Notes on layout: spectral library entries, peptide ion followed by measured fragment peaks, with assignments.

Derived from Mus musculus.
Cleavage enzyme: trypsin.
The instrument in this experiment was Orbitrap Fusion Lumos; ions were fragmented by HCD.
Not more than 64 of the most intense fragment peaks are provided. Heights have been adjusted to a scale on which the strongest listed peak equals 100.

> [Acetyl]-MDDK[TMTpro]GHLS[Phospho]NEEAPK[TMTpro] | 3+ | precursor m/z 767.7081
110.07 32 immonium H
120.08 25
136.06 17
136.08 11
152.06 6
167.09 7
174.06 6 b1
175.12 8
177.10 5
178.37 11
178.37 17
179.17 5
230.17 30
232.18 7
233.18 14
251.15 6 int. HL
305.21 34 intact tag
314.20 4
319.21 5
323.22 9
357.71 6
376.25 10
388.23 5
388.29 31
392.25 5
415.23 5
451.32 29 y1
492.75 5
498.30 7
501.75 31
515.75 22 b6^2
532.81 5
547.37 5
548.34 5 int. DK[TMTpro]
548.37 100 y2
579.61 5
597.34 10
600.37 5
606.80 10 b8-H3PO4^2
614.37 6
619.41 16 y3
645.39 11
661.86 6
663.82 8 b9-H3PO4^2
714.35 4
728.34 12 b10-H3PO4^2
735.05 6 prec-H3PO4^3
738.89 5
753.88 4
778.87 5
792.87 12 b11-H3PO4^2
811.39 8
828.38 7 b12-H3PO4^2
836.41 17 b4
857.44 4
868.91 12
893.43 38 b5
917.89 6
1002.50 7 a6
1016.00 4
1030.49 11 b6
1060.56 7 y7-H3PO4
1173.64 7 y8-H3PO4
1250.61 5
Probability correct: 99%

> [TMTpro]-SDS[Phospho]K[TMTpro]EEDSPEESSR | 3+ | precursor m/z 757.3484
136.06 11
147.08 16
152.06 39
158.09 9 y1-NH3
173.15 8
175.12 39 y1
178.37 30
186.09 9
199.11 13
227.10 22
230.17 25
233.18 14
248.19 13
257.12 14
258.11 20
262.15 10 y2
284.12 19
297.12 11
301.15 15
305.21 28 intact tag
346.17 16
348.26 29
349.18 25 y3
368.16 8
372.19 8
384.19 15
388.29 11
392.25 11 b1
412.18 48
451.32 10
455.22 14
466.19 11
478.23 16 y4
483.22 28
500.25 15
507.27 19 b2
576.30 11 b3-H3PO4
594.25 9
611.28 25
691.36 13 b7-H3PO4^2
704.32 20 y6
724.69 34 prec-H3PO4^3
730.69 11
791.35 100 y7
833.40 11 y12-H3PO4^2
890.36 9
906.38 12 y8
964.54 8
997.45 9
1000.96 11
1006.46 22
1008.47 22
1008.97 34
1015.47 9
1017.98 13
1035.42 19 y9
1146.45 8 y10-H2O
1164.47 8 y10
1833.77 10
1850.78 8
1851.78 15
1859.81 11
1861.81 16
1864.81 10
Probability correct: 99%

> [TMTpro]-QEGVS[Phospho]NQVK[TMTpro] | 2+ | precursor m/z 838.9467
112.05 27
136.06 51
152.06 100
167.09 11
175.12 12
178.37 24
183.15 8
187.07 8
203.07 10
230.17 53
232.18 10
233.18 12
241.08 8
248.19 10
290.10 9
305.21 58 intact tag
312.05 9
322.24 8
330.06 15
376.25 19
388.29 22
392.25 24
400.15 8
405.28 9 a1
433.27 46 b1
451.32 100 y1
459.29 18
502.26 10
534.32 8 a2
538.35 9
550.39 20 y2
562.32 27 b2
619.34 9 b3
629.39 8
635.41 21
657.39 44
678.45 9 y3
690.41 15 a4
704.43 8
718.41 22 b4
787.42 14 b5-H3PO4
789.96 53 prec-H3PO4^2
792.49 14 y4
798.96 19
861.51 14 y5-H3PO4
864.42 8
879.52 7
901.47 16 b6-H3PO4
951.45 7
960.57 9 y6-H3PO4
1017.60 17 y7-H3PO4
1029.53 40 b7-H3PO4
1100.60 10
1113.58 7
1128.60 17 b8-H3PO4
1146.63 9
1405.77 13
1417.77 13
1418.77 24
1421.78 21
1422.79 31
1424.79 29
1439.80 8
1441.80 8
Probability correct: 99%

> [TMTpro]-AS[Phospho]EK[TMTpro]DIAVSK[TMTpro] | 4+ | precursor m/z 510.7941
110.07 4
136.08 5
143.12 8
178.37 8
194.65 5
201.12 7
212.10 6
213.09 8
230.17 8
241.08 16
269.68 4 y2^2
273.66 18
282.11 4
287.66 9
298.10 12
299.67 12
305.21 15 intact tag
306.11 7
314.13 5
324.12 100
326.88 4
336.21 6
342.13 24
342.21 18
356.21 9
367.16 17
367.20 9
368.55 5
369.14 4
374.55 33
376.25 8 b1
377.14 4
388.29 12
392.25 4
395.16 28
402.92 4
413.17 6
422.10 5
445.27 6 b2-H3PO4
451.32 43 y1
461.76 6
468.28 4
477.93 7
503.81 32 b4-H3PO4^2
537.35 6
538.35 96 y2
538.80 4
548.34 10 int. K[TMTpro]D
552.80 9 b4^2
560.82 11
561.32 94 b5-H3PO4^2
570.33 10
574.31 5 b3-H3PO4
609.81 10
610.31 79 b5^2
617.87 22 b6-H3PO4^2
632.87 5
637.42 27 y3
653.39 23 b7-H3PO4^2
662.39 5
666.85 12 b6^2
702.37 13 b7^2
708.46 13 y4
711.41 6
Probability correct: 99%